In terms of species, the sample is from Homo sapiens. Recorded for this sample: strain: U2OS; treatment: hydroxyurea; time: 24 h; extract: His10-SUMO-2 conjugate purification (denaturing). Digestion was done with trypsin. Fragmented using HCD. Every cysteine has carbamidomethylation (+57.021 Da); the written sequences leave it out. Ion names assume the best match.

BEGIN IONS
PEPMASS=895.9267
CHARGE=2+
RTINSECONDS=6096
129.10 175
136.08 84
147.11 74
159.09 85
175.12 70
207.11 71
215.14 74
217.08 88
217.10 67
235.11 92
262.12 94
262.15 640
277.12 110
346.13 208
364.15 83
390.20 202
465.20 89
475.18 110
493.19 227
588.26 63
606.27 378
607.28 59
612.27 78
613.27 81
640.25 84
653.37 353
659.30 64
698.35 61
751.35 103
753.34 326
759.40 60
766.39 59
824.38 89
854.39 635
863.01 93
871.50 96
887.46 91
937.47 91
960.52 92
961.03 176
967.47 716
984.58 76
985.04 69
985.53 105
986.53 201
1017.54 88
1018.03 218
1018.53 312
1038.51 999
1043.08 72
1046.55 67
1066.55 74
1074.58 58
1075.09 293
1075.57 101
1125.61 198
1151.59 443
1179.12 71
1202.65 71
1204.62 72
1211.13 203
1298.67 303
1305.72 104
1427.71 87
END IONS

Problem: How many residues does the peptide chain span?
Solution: Peptide length = 15 residues.

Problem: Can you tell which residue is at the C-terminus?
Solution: Lysine, K.

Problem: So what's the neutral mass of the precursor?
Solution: By the relation M = (m/z − 1.00728) × 2, M is 1789.839 Da.

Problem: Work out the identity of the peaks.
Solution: 129.10 is y1-H2O, 147.11 is y1, 207.11 is a2, 215.14 is internal-LT, 217.08 is internal-SE, 217.10 is b2-H2O, 235.11 is b2, 277.12 is internal-EF, 364.15 is b3, 390.20 is y3, 465.20 is a4, 475.18 is b4-H2O, 493.19 is b4, 588.26 is y5-H2O, 606.27 is y5, 612.27 is a5, 640.25 is b5, 753.34 is b6, 824.38 is b7, 854.39 is y7, 937.47 is b8, 967.47 is y8, 1038.51 is b9, 1151.59 is y10, 1298.67 is y11, 1427.71 is y12

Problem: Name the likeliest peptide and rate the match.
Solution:
1) FSEEFLALTFSENEK (prob. 0.99)

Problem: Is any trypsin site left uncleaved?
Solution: No missed cleavages.

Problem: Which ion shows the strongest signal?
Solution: The ion observed at m/z 1038.51 is b9. It represents the first 9 residues (FSEEFLALT), charge 1+.